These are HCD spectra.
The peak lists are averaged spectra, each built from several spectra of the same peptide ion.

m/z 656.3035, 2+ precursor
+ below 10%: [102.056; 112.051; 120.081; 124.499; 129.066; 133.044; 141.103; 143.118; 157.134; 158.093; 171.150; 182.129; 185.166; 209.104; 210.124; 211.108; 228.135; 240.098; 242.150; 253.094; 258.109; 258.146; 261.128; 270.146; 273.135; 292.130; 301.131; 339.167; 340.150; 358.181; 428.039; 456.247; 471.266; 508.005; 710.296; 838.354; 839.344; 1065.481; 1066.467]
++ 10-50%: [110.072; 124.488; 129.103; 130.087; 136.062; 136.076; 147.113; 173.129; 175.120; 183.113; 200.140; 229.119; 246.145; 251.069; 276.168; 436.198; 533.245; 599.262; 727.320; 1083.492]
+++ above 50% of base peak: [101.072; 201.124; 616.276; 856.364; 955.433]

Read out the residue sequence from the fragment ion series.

The precursor ion at m/z 656.3035 carries charge 2+, so its neutral mass is 1310.592 Da.

y-ion ladder, read starting at the C-terminus, from H2O plus a proton (19.018):
y1 175.120: +156.102 = R
y2 276.168: +101.048 = T
y? 436.198: +160.030 = a gap that may be C + G (this step gives no order)
y? 599.262: +163.064 = Y
y? 727.320: +128.058 = Q
y? 856.364: +129.044 = E
y? 955.433: +99.069 = V
y? 1083.492: +128.059 = Q
From the end of the y ladder to the whole peptide (MH+): 228.11 = a gap that may be D + L/I, or E + V, or M + P (this step gives no order)

Starting from a proton (1.007), the b series reads from the N-terminus:
b2 229.119: +228.112 = a gap that may be D + L/I, or E + V, or M + P (this step gives no order)
b4 456.247: +227.128 = a gap that may be A + R, or L/I + N, or Q + V (this step gives no order)

The steps fix [228.112 Da]QVEQY[160.030 Da]TR, where a mass stands for residues that they leave open.

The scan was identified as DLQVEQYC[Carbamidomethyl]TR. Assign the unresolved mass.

228.112: DL, 228.111 by calculation
160.030: C[Carbamidomethyl], 160.031 by calculation
The peptide's calculated mass is 1310.593 Da.

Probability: 99%
Ions assigned: Q immonium at 101.072 | E immonium at 102.056 | C(cam) immonium at 133.044 | Y immonium at 136.076 | y1-NH3 at 158.093 | y1 at 175.120 | internal-QV-CO at 200.140 | a2 at 201.124 | b2-H2O at 211.108 | internal-QV at 228.135 | b2 at 229.119 | internal-EQ-H2O at 240.098 | internal-LQ at 242.150 | internal-EQ at 258.109 | y2 at 276.168 | internal-QY at 292.130 | b3-H2O at 339.167 | b3-NH3 at 340.150 | y3 at 436.198 | b4 at 456.247 | y8-H2O^2 at 533.245 | y4 at 599.262 | y5-NH3 at 710.296 | y5 at 727.320 | y6-H2O at 838.354 | y6-NH3 at 839.344 | y6 at 856.364 | y7 at 955.433 | y8-H2O at 1065.481 | y8-NH3 at 1066.467 | y8 at 1083.492